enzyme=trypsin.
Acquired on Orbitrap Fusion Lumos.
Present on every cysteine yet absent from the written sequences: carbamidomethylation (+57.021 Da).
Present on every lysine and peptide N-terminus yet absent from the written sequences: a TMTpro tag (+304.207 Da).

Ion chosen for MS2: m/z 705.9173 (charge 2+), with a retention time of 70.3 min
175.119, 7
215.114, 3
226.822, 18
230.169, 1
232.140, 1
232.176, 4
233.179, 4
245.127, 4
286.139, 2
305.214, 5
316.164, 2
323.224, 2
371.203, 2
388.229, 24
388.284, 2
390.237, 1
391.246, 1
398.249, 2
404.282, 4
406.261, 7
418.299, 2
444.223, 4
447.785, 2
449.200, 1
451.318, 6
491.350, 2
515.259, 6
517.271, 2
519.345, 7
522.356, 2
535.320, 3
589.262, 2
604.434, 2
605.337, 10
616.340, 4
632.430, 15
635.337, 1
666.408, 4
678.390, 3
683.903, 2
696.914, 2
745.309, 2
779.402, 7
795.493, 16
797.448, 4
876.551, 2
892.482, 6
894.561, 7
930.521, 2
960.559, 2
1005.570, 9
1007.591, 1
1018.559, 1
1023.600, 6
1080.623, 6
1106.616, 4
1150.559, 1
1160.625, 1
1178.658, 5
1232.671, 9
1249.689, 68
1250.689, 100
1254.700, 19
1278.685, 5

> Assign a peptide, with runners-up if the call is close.
TLLYVEGVGR
Estimated confidence: 99%

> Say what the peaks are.
y1	175.12
y2-NH3	215.11
y2	232.14
VEG internal	286.14
whole tag	305.21
y4-NH3	371.20
y4	388.23
LLY internal	390.24
b1	406.26
YVEG internal	449.20
a2	491.35
y5	517.27
b2	519.35
a3	604.43
y6	616.34
b3	632.43
prec-H2O^2+	696.91
y7	779.40
b4	795.49
b5-H2O	876.55
y8	892.48
b5	894.56
y9	1005.57
b6	1023.60
b7	1080.62